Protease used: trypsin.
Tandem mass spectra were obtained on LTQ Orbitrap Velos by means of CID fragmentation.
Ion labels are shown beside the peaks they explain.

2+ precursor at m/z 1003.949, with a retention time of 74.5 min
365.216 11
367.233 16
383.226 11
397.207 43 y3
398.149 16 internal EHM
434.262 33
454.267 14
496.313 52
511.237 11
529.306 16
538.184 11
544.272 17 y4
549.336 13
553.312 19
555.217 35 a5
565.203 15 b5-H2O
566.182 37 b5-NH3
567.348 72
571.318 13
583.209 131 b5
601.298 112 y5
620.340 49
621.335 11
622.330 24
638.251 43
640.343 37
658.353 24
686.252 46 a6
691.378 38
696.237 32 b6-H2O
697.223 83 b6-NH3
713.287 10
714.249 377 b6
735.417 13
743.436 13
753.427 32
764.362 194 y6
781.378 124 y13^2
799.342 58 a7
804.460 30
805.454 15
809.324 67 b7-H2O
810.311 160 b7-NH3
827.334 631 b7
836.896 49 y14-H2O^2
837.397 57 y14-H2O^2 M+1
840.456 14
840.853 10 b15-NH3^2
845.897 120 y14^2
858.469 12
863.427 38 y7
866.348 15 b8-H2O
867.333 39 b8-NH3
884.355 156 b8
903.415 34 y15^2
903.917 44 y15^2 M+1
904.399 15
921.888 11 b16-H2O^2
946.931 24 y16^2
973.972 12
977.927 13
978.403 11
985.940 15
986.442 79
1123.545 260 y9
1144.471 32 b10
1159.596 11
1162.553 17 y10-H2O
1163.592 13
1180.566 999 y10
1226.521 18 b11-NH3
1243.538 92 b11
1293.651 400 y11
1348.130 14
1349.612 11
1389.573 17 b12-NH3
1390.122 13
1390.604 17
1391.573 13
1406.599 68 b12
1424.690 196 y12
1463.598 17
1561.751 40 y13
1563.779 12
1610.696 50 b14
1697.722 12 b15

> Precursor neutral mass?
By the relation M = (m/z − 1.00728) × 2, M is 2005.883 Da.

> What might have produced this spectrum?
{"NSDEHMIGPYVYGFSYK": "99%"}

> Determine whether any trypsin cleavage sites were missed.
No missed cleavages.

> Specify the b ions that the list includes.
b5, b6, b7, b8, b10, b11, b12, b14 and b15.